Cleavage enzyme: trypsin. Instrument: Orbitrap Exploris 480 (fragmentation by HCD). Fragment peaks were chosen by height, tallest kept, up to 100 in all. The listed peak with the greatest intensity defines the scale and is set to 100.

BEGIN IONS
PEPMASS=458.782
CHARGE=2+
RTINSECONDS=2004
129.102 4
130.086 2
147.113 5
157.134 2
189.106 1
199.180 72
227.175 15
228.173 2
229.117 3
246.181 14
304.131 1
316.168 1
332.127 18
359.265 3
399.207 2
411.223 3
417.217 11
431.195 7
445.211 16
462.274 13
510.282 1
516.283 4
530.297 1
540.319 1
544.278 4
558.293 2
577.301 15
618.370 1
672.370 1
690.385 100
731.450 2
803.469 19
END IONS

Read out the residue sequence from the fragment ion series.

The precursor sits at m/z 458.782 with charge 2+, so the neutral mass is 915.549 Da.

y ladder as read from the C-terminus, with water plus a proton (19.018) as the base:
y1 147.113: +128.095 = K
y2 246.181: +99.068 = V
y3 359.265: +113.084 = L/I
y4 462.274: +103.009 = C
y5 577.301: +115.027 = D
y6 690.385: +113.084 = L/I
y7 803.469: +113.084 = L/I
From: last y ion; to: whole peptide (MH+); difference: 113.09 = L/I

From the N-terminus, the b series, with one proton (1.007) as its origin:
b2 227.175: +226.168 = a mass that would fit L/I + L/I
b? 558.293: +331.118 = an unread stretch
MH+ less water exceeds the last b ion by 340.25, corresponding to an unread stretch

matched_peptide = LILDCIVK; calculated_mass = 915.546 Da. The masses do not tell L from I, so that choice is not read from the ladders.

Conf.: high
Explained peaks:
ion	m/z
y1-H2O	129.10
y1-NH3	130.09
y1	147.11
a2	199.18
b2	227.18
int(LD)	229.12
y2	246.18
int(CIV)	316.17
int(LDC)	332.13
y3	359.27
int(DCIV)	431.20
int(ILDC)	445.21
y4	462.27
a5	530.30
b5	558.29
y5	577.30
y6-H2O	672.37
y6	690.39
y7	803.47